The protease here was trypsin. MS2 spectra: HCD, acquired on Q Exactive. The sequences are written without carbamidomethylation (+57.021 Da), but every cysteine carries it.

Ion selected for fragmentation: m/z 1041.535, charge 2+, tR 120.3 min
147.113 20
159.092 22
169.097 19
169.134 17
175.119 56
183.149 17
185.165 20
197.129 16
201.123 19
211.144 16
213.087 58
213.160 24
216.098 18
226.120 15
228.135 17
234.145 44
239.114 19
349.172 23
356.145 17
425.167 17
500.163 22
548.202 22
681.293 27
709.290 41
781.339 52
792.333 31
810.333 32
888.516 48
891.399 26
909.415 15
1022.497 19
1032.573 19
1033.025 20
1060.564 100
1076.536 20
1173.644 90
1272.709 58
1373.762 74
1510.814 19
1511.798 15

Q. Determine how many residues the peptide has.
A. 19 amino acid residues.

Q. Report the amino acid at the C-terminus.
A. Arginine, R.

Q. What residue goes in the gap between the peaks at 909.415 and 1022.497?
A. The spacing comes out at 113.082. That corresponds to leucine or isoleucine (L/I), residue mass 113.084.

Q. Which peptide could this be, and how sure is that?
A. (pyro)-QTPDFHTVIGDTVTGLLER
Probability correct: 99%

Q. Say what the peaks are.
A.
mz,ion
175.12,y1
185.17,int(VI-CO)
201.12,int(TV)
213.09,b2
213.16,int(VI)
239.11,int(HT)
425.17,b4
709.29,b6
792.33,b7-H2O
810.33,b7
888.52,y8
891.40,b8-H2O
909.42,b8
1022.50,b9
1033.03,parent-NH3 2+
1060.56,y10
1173.64,y11
1272.71,y12
1373.76,y13
1510.81,y14

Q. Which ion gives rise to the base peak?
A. m/z 1060.564 represents y10, namely the last 10 residues (GDTVTGLLER), charge 1+.

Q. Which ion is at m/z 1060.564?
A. The peak at m/z 1060.564 is assigned to y10, which represents the last 10 residues (GDTVTGLLER), charge 1+.

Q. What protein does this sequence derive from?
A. Nucleolar protein 11 (NOL11, Q9H8H0), residues 425 to 443.